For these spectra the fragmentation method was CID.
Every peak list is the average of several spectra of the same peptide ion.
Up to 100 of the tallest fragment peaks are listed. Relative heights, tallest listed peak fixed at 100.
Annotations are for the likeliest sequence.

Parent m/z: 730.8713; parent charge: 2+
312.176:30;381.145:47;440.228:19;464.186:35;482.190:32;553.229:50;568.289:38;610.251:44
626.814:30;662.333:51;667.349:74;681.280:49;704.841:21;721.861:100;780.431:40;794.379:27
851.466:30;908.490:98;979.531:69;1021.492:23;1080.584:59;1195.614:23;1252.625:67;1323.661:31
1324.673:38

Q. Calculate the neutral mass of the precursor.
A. With 1.00728 as the proton mass, (m/z − 1.00728) × 2 = 1459.728 Da.

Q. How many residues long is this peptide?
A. Number of residues: 14.

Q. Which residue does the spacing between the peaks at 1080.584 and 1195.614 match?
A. The distance between the peaks is 115.030, which fits the residue mass of aspartate (D), 115.027.

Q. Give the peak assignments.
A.
312.176,y2 +HR
440.228,y3 +Q
568.289,y4 +Q
667.349,y5 +V
780.431,y6 +I
851.466,y7 +A
908.490,y8 +G
979.531,y9 +A
1080.584,y10 +T
1195.614,y11 +D
1252.625,y12 +G
626.814,y12(2+)
1323.661,y13 +A
662.333,y13(2+)
381.145,b4
482.190,b5 +T
553.229,b6 +A
610.251,b7 +G
681.280,b8 +A
794.379,b9 +I
1021.492,b11 +VQ
464.186,b5-18
721.861,prec-18(2+)
1324.673,y13 M+1

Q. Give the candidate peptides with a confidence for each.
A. {"HAGDTAGAIVQQHR": 0.99}

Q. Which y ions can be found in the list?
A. y2, y3, y4, y5, y6, y7, y8, y9, y10, y11, y12 and y13.